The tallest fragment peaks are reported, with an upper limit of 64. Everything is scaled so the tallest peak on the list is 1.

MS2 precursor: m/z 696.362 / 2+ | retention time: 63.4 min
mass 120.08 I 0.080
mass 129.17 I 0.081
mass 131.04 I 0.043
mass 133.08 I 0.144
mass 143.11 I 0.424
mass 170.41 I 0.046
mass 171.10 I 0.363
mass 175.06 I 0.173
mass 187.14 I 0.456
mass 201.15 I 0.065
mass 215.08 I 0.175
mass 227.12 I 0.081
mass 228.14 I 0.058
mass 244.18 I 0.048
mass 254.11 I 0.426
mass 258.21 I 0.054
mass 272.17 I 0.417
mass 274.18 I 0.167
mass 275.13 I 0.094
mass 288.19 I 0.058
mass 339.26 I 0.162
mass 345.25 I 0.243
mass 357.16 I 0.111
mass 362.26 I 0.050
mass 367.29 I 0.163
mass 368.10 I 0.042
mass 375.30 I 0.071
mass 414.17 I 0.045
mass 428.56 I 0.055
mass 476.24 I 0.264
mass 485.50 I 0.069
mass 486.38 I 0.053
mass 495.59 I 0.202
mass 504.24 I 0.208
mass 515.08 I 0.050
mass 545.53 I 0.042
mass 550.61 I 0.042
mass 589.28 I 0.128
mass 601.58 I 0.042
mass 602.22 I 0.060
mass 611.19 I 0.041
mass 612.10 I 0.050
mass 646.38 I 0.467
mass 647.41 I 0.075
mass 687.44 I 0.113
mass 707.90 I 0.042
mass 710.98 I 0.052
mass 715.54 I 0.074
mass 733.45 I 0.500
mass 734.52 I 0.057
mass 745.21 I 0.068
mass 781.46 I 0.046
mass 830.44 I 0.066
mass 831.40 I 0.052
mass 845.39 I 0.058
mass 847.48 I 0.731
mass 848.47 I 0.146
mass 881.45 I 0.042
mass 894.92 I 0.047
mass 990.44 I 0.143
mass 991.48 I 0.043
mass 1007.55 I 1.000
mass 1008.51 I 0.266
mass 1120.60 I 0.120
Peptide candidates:
1. AVTLC(cam)NSGLMAVR	99%
Mods: carbamidomethylation on C5 | Elemental formula: C57H102N18O18S2 | Intensity explained: 70% | Bond coverage: 11 of 12 | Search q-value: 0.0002 | Observed mass: 1390.709 Da | Residues the ladder does not order: A1-V2
What each peak is:
- y1, 175.06
- y2, 274.18
- y3, 345.25
- y4, 476.24
- y5, 589.28
- y6, 646.38
- y7, 733.45
- y8, 847.48
- y9, 1007.55
- y9 2+, 504.24
- y10, 1120.60
- b2, 171.10
- b3, 272.17
- y7-H2O, 715.54
- y8-NH3, 830.44
- y9-NH3, 990.44
- b3-H2O, 254.11
- a2, 143.11
- a3, 244.18
- a4, 357.16
- b4-H2O or y7 2+, 367.29
- p-H2O 2+, 687.44
- y6 iso1, 647.41
- y7 iso1, 734.52
- y8 iso1, 848.47
- y9-NH3 iso1, 991.48
- y9 iso1, 1008.51

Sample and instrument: The study's record names Rhizobium sp. Leaf68 and Sphingomonas sp. Leaf257. Enzyme: trypsin. The measurements used Orbitrap Fusion as the mass spectrometer and HCD for fragmentation. MS2 resolution: low (0.5 m/z tolerance).